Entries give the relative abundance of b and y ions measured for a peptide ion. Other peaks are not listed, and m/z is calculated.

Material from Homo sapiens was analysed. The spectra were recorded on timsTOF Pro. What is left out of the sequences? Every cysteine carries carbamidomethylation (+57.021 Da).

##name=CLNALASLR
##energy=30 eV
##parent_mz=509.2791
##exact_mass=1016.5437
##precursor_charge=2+
n,mz,int,Ion
1,274.122,21,b2
2,288.203,23,y2
3,375.235,19,y3
4,388.165,16,b3
5,446.272,38,y4
6,459.202,29,b4
7,559.356,33,y5
8,572.286,4,b5
9,630.393,49,y6
10,744.436,100,y7
11,843.439,18,b8
12,857.520,13,y8

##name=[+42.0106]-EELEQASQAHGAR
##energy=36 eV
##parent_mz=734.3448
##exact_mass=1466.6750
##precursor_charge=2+
n,mz,int,Ion
1,301.103,61,b2
2,303.178,61,y3
3,414.187,56,b3
4,440.236,46,y4
5,511.274,59,y5
6,543.230,65,b4
7,639.332,62,y6
8,671.288,37,b5
9,726.364,100,y7
10,742.325,13,b6
11,797.401,66,y8
12,925.460,22,y9
13,1054.502,38,y10
14,1165.512,47,b10
15,1167.587,48,y11

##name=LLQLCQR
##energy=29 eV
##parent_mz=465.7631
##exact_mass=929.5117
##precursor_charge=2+
n,mz,int,Ion
1,303.178,13,y2
2,355.234,27,b3
3,463.208,37,y3
4,576.292,85,y4
5,704.351,100,y5
6,817.435,34,y6

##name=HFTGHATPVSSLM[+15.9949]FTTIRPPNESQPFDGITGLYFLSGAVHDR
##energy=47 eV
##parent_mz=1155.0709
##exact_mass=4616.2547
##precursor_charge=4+
n,mz,int,Ion
1,386.182,84,b3
2,427.205,40,y3
3,526.273,28,y4
4,580.263,25,b5
5,582.793,81,y10++
6,597.310,80,y5
7,618.312,58,b12++
8,651.300,27,b6
9,654.332,60,y6
10,667.846,45,y12++
11,718.370,59,y13++
12,741.364,36,y7
13,752.347,47,b7
14,765.364,49,b14++
15,803.423,100,y15++
16,815.888,46,b15++
17,854.448,24,y8
18,860.936,58,y16++
19,1001.004,66,b18++
20,1001.516,49,y9
21,1155.063,26,y21++
22,1155.078,82,b21++
23,1164.580,25,y10
24,1219.600,13,b22++
25,1309.138,72,y24++
26,1327.145,51,b24++
27,1334.685,78,y12
28,1435.733,13,y13
29,1443.730,47,y26++

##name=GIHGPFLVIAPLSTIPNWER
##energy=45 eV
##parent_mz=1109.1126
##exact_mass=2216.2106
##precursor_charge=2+
n,mz,int,Ion
1,304.162,12,y2
2,308.172,27,b3
3,365.193,75,b4
4,462.246,54,b5
5,604.284,45,y4
6,609.314,26,b6
7,701.337,43,y5
8,722.398,100,b7
9,821.467,52,b8
10,934.551,21,b9
11,1002.500,55,y8
12,1005.588,48,b10
13,1102.641,11,b11
14,1115.584,72,y9
15,1212.637,52,y10
16,1215.725,47,b12
17,1283.674,11,y11
18,1396.758,10,y12

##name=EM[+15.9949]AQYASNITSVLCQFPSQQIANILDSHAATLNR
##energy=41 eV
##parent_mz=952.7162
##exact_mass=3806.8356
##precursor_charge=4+
n,mz,int,Ion
1,476.181,100,b4
2,503.294,55,y4
3,698.371,87,y13++
4,797.313,56,b7
5,869.459,80,y8
6,926.487,87,y17++
7,975.014,100,y18++
8,1048.548,87,y19++
9,1097.570,40,y10
10,1125.488,71,b10
11,1192.592,53,y21++

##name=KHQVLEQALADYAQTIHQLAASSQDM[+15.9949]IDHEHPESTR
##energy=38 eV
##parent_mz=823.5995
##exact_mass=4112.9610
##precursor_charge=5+
n,mz,int,Ion
1,197.614,5,b3++
2,266.161,23,b2
3,363.199,33,y3
4,368.211,50,b6++
5,394.220,24,b3
6,432.240,69,b7++
7,467.759,100,b8++
8,492.241,25,y4
9,493.288,5,b4
10,496.731,28,y8++
11,524.301,31,b9++
12,554.244,46,y9++
13,559.819,34,b10++
14,589.294,61,y5
15,606.372,26,b5
16,610.786,39,y10++
17,617.333,34,b11++
18,684.304,40,y11++
19,726.353,54,y6
20,735.415,32,b6
21,741.818,56,y12++
22,855.396,28,y7
23,863.473,24,b7
24,892.879,11,y15++
25,928.397,25,y16++
26,934.510,39,b8
27,974.008,22,b17++
28,992.454,27,y8
29,1020.458,26,y18++
30,1047.595,35,b9
31,1094.579,30,b19++
32,1107.481,17,y9
33,1118.632,25,b10
34,1130.098,41,b20++
35,1153.017,38,y20++
36,1209.559,5,y21++
37,1233.659,28,b11
38,1359.630,42,y24++

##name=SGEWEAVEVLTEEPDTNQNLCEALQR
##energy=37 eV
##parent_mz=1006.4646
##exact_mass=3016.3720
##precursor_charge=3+
n,mz,int,Ion
1,303.178,83,y2
2,460.183,69,b4
3,589.225,48,b5
4,616.341,64,y5
5,660.262,59,b6
6,731.341,37,y12++
7,759.331,57,b7
8,776.372,13,y6
9,779.868,56,y13++
10,844.389,65,y14++
11,888.373,69,b8
12,908.910,65,y15++
13,959.434,51,y16++
14,1003.499,57,y8
15,1015.976,29,y17++
16,1100.526,43,b10
17,1130.031,100,y19++
18,1131.557,13,y9
19,1201.573,43,b11
20,1279.606,67,y22++
21,1330.616,49,b12
22,1346.648,75,y11

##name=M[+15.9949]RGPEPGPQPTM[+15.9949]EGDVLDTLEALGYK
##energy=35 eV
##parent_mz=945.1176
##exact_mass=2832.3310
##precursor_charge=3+
n,mz,int,Ion
1,361.165,73,b3
2,367.198,71,y3
3,480.282,34,y4
4,483.727,60,b9++
5,532.253,78,b10++
6,551.319,67,y5
7,561.806,59,y10++
8,582.777,81,b11++
9,587.261,30,b5
10,611.340,52,y11++
11,656.295,90,b12++
12,680.361,86,y6
13,684.313,37,b6
14,720.816,36,b13++
15,741.335,73,b7
16,806.840,69,b15++
17,856.374,56,b16++
18,894.493,94,y8
19,912.916,69,b17++
20,934.453,100,y17++
21,966.446,41,b9
22,970.430,11,b18++
23,1009.520,87,y9
24,1020.954,71,b19++
25,1077.496,70,b20++
26,1124.046,99,y21++
27,1221.672,48,y11
28,1234.078,13,b23++
29,1262.588,74,b24++
30,1393.721,11,y13
31,1522.764,48,y14

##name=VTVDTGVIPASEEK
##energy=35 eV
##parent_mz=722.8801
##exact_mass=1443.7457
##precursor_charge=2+
n,mz,int,Ion
1,405.198,9,y3
2,415.219,16,b4
3,492.230,14,y4
4,516.266,20,b5
5,563.267,12,y5
6,573.288,15,b6
7,660.320,100,y6
8,672.356,6,b7
9,773.404,33,y7
10,785.440,13,b8
11,872.472,12,y8
12,929.494,47,y9
13,1030.542,16,y10
14,1040.562,3,b11
15,1145.568,20,y11
16,1244.637,9,y12
17,1345.685,3,y13

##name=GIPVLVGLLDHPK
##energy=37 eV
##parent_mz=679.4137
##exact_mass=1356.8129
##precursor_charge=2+
n,mz,int,Ion
1,244.166,32,y2
2,268.166,32,b3
3,367.234,67,b4
4,381.224,42,y3
5,480.318,57,b5
6,496.251,65,y4
7,579.386,62,b6
8,609.336,28,y5
9,636.408,17,b7
10,722.420,27,y6
11,749.492,33,b8
12,779.441,89,y7
13,878.509,69,y8
14,991.594,100,y9
15,1090.662,28,y10
16,1114.662,7,b11
17,1187.715,20,y11

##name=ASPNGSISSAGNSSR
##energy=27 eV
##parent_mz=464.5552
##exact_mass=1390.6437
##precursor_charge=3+
n,mz,int,Ion
1,339.662,28,y7++
2,383.178,98,y8++
3,427.194,100,b5
4,483.236,46,y10++
5,591.284,67,y6
6,617.295,44,y13++
7,627.310,47,b7
8,678.317,50,y7
9,714.342,9,b8
10,801.374,48,b9
11,929.432,20,b11

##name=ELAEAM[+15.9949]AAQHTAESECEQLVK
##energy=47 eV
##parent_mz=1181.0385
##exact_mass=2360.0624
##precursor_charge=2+
n,mz,int,Ion
1,359.265,79,y3
2,487.324,14,y4
3,514.251,82,b5
4,616.366,38,y5
5,732.323,14,b7
6,776.397,75,y6
7,803.360,36,b8
8,905.440,71,y7
9,931.419,35,b9
10,1169.526,100,b11